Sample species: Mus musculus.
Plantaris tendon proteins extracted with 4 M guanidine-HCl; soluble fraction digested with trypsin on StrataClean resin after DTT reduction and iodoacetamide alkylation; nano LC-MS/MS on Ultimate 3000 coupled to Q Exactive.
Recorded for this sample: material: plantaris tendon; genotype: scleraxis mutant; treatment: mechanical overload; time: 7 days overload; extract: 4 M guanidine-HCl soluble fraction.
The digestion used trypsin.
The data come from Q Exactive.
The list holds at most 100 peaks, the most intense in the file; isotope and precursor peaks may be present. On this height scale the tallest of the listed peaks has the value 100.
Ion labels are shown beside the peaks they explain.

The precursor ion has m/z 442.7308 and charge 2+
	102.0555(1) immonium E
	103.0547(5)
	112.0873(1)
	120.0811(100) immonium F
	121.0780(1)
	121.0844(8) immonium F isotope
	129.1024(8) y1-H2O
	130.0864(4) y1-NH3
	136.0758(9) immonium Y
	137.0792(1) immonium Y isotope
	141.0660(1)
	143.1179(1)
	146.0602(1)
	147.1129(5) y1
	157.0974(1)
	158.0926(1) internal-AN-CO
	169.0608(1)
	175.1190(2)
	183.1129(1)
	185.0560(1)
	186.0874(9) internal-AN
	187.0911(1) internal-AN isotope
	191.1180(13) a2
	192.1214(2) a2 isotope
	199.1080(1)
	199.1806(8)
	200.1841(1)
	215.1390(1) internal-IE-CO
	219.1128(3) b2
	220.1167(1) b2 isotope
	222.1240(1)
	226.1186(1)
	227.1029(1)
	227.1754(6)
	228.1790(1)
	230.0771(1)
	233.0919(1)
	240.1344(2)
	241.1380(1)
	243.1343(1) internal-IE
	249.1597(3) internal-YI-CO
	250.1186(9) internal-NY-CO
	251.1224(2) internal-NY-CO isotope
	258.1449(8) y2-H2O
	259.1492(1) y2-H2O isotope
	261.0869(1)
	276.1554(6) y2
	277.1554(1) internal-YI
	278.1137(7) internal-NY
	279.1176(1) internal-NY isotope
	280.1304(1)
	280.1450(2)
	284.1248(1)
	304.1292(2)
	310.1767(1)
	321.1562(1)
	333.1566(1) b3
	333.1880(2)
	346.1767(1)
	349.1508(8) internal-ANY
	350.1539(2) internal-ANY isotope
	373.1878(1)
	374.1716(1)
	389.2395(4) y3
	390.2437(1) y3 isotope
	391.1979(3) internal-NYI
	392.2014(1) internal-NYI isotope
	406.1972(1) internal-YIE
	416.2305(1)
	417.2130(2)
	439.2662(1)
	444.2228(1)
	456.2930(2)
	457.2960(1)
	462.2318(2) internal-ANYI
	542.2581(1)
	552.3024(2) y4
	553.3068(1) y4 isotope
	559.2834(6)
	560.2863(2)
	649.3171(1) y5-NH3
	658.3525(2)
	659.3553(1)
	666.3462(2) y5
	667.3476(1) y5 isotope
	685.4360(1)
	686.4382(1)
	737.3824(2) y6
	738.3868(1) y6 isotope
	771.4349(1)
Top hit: FANYIEK
Confidence: almost certain
Next best: none
Calculated mass: 883.4440 Da
Mass error: +3.5 ppm
Explained intensity: 78%
From protein: Desmin (Des, P31001)
Organism: Mus musculus